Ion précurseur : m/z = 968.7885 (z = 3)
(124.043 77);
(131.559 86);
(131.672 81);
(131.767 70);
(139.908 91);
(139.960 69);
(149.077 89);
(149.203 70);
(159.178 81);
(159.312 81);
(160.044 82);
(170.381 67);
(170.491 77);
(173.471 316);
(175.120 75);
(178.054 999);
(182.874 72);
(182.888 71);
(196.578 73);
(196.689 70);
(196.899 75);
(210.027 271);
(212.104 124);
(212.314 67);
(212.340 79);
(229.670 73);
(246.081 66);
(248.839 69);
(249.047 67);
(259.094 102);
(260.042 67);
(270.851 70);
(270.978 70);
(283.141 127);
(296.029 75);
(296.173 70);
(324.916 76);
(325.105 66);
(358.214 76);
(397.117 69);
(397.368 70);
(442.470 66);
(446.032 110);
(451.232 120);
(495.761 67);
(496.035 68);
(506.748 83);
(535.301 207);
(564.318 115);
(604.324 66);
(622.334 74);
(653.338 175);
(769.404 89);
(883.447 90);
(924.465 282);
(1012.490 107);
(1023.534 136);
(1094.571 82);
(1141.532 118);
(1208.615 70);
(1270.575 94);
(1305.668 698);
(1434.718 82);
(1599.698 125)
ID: (+57.02)-HNLLSFNEEEEAEPNAVC(+57.02)TVIFER, probability 0.40 / H(+57.02)NLLSFNEEEEAEPNAVC(+57.02)TVIFER, probability 0.30
Observed mass: 2903.344 Da
Fragment ions for the first candidate:
mz,ion
1305.668,y11
924.465,y7
535.301,b4
653.338,y11++
1023.534,y8
283.141,internal PNA
1599.698,b13
451.232,y3
1141.532,b9
564.318,y4
1012.490,b8
1270.575,b10
883.447,b7
769.404,b6
506.748,b8++
1434.718,y12
1094.571,y9
175.120,y1
622.334,b5
1208.615,y10
604.324,b5-H2O

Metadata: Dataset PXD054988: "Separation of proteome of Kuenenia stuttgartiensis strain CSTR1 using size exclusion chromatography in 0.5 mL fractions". The origin of the sample is Candidatus Kuenenia stuttgartensis. The sample: run type: fraction series; strain: CSTR1; material: cell extract; extract: size exclusion fraction F18 (0.5 mL); fraction: F18. Digestion enzyme: trypsin. Acquired on Orbitrap Fusion with HCD.